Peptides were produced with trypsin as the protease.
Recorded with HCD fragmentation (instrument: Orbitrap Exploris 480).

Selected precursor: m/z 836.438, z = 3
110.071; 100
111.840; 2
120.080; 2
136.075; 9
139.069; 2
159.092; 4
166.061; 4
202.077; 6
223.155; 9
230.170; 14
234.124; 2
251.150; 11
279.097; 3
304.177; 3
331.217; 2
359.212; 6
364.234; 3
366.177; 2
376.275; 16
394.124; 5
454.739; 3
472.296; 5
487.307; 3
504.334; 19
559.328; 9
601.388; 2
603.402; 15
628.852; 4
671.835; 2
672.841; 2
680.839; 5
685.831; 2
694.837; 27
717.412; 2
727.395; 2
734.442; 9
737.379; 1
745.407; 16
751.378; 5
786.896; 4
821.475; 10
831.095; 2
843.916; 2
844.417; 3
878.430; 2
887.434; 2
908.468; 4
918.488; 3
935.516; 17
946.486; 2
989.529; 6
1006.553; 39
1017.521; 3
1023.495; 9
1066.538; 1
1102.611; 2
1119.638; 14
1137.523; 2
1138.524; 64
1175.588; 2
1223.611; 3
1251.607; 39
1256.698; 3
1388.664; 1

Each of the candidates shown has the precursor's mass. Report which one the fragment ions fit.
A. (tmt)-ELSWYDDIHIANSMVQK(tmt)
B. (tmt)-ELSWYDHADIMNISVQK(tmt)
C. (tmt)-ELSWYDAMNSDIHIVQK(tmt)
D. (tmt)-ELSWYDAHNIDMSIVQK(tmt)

Answer A: (tmt)-ELSWYDDIHIANSMVQK(tmt). In terms of matched b and y ions, the counts are 24 for A, 10 for B, 10 for C and 10 for D.

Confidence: confident
Marked peaks: 110.071 H immonium | 136.075 Y immonium | 159.092 W immonium | 223.155 internal IH-CO | 230.170 tag ion | 251.150 internal IH | 279.097 internal YD | 331.217 a1 | 359.212 b1 | 364.234 internal IHI | 366.177 internal DIH | 376.275 y1 | 394.124 internal YDD | 472.296 b2 | 487.307 y2-NH3 | 504.334 y2 | 559.328 b3 | 603.402 y3 | 628.852 y9(2+) | 685.831 b9-H2O(2+) | 694.837 b9(2+) | 717.412 y4-NH3 | 727.395 b4-H2O | 734.442 y4 | 745.407 b4 | 751.378 b10(2+) | 786.896 b11(2+) | 821.475 y5 | 843.916 b12(2+) | 844.417 b12(2+) isotope | 878.430 b13-H2O(2+) | 887.434 b13(2+) | 908.468 b5 | 918.488 y6-NH3 | 935.516 y6 | 989.529 y7-NH3 | 1006.553 y7 | 1023.495 b6 | 1102.611 y8-NH3 | 1119.638 y8 | 1138.524 b7 | 1223.611 a8 | 1251.607 b8 | 1256.698 y9 | 1388.664 b9